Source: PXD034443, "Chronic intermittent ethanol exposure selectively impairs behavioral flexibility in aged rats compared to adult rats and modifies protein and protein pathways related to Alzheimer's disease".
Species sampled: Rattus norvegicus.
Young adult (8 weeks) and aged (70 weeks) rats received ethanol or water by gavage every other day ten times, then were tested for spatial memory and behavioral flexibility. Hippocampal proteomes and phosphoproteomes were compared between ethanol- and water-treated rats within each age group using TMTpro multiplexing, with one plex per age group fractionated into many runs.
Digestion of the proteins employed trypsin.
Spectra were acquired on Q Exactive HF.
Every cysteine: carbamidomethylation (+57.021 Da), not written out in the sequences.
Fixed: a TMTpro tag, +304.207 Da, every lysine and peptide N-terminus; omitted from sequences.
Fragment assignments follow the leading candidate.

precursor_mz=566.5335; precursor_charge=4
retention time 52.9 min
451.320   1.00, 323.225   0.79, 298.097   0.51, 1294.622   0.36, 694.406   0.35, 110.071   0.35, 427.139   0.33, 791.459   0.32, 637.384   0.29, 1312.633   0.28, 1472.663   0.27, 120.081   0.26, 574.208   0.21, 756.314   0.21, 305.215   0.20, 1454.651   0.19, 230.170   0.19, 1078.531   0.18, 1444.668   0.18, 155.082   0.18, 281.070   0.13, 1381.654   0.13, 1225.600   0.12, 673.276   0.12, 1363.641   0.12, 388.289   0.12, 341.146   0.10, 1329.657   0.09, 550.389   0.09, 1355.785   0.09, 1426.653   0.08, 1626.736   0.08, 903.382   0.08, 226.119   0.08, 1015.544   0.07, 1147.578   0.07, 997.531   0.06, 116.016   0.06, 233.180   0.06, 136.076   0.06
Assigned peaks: 451.320 (y1) | 637.384 (y3) | 694.406 (y4) | 791.459 (y5) | 1078.531 (b6) | 1225.600 (b7) | 1312.633 (b8) | 1472.663 (b9) | 1626.736 (b11) | 1294.622 (b8-H2O) | 1454.651 (b9-H2O) | 1444.668 (a9) | 155.082 (int(PG)) | 226.119 (int(PGA)) | 341.146 (int(PGAD)) | 110.071 (immonium H) | 120.081 (immonium F) | 305.215 (cleaved tag)
Likeliest peptide: CHEFVTFSCPGADK 99%
PTMs: only the fixed ones
Monoisotopic mass: 2262.1059 Da
Error: -0.4 ppm
Matched intensity: 57%
Backbone bonds with an ion: 7 of 13
Precursor neutral mass: 2262.105 Da
Residues whose order the peaks leave open: C1-T6, A12-D13